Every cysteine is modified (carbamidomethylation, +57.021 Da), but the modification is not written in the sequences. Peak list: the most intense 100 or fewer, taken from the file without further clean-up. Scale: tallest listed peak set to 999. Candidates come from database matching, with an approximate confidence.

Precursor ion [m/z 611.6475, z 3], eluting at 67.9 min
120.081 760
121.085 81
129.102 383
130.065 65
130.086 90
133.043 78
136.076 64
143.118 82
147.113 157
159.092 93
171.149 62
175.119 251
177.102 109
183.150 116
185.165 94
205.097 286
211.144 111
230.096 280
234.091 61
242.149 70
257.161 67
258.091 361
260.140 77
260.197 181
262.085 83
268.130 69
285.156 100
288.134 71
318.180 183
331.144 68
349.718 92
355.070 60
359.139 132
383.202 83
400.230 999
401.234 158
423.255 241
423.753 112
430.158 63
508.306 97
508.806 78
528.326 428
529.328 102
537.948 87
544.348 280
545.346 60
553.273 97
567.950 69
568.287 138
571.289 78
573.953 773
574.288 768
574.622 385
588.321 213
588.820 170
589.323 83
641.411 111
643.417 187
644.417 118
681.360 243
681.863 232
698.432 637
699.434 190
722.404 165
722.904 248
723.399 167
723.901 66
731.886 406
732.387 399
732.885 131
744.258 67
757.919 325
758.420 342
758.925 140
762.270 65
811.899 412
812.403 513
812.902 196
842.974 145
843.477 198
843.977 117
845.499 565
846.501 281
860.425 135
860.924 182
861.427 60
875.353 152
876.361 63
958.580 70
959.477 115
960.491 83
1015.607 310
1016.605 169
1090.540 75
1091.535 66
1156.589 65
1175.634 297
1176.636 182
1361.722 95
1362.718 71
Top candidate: IPCTWCGLFGLKPQR (near certain)
Mods: only the fixed ones | Molecular formula: C83H129N23O20S2 | Bonds covered: 13 of 14 | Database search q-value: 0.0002 | Species: Mycobacterium tuberculosis
Explained peaks: immonium F at 120.081, immonium F+i at 121.085, immonium C(cam) at 133.043, immonium W at 159.092, y1 at 175.119, a2 at 183.150, b2 at 211.144, int. PC-CO at 230.096, int. CT-CO at 234.091, int. PC at 258.091, int. TW-CO at 260.140, int. CT at 262.085, int. TW at 288.134, int. CGL at 331.144, y6(2+) at 349.718, int. PCT at 359.139, y3-NH3 at 383.202, y3 at 400.230, y3+i at 401.234, y7(2+) at 423.255, y7(2+)+i at 423.753, y9(2+) at 508.306, y9(2+)+i at 508.806, y4 at 528.326, y4+i at 529.328, y14(3+) at 573.953, y14(3+)+i at 574.288, y14(3+)+2i at 574.622, y10(2+) at 588.321, y10(2+)+i at 588.820, y10(2+)+2i at 589.323, y5 at 641.411, y11(2+) at 681.360, y11(2+)+i at 681.863, y6 at 698.432, y6+i at 699.434, y12(2+) at 731.886, y12(2+)+i at 732.387, y12(2+)+2i at 732.885, int. PCTWCG at 762.270, y13(2+) at 811.899, y13(2+)+i at 812.403, y13(2+)+2i at 812.902, y7 at 845.499, y7+i at 846.501, y14(2+) at 860.425, y14(2+)+i at 860.924, y14(2+)+2i at 861.427, b7 at 875.353, b7+i at 876.361, y8 at 958.580, y9 at 1015.607, y9+i at 1016.605, y10 at 1175.634, y10+i at 1176.636, y11 at 1361.722, y11+i at 1362.718
Apparently also in the isolation window: FGLAGERLDMVVGGAVLK (3+), giving y1 at 147.113, b2 at 205.097, y2 at 260.197, b3 at 318.180, y6 at 544.348, y7 at 643.417, b10 at 1090.540

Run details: The sample under study is from Mycobacterium tuberculosis TBR27. Digested with trypsin. The experiment used Q Exactive as its mass spectrometer.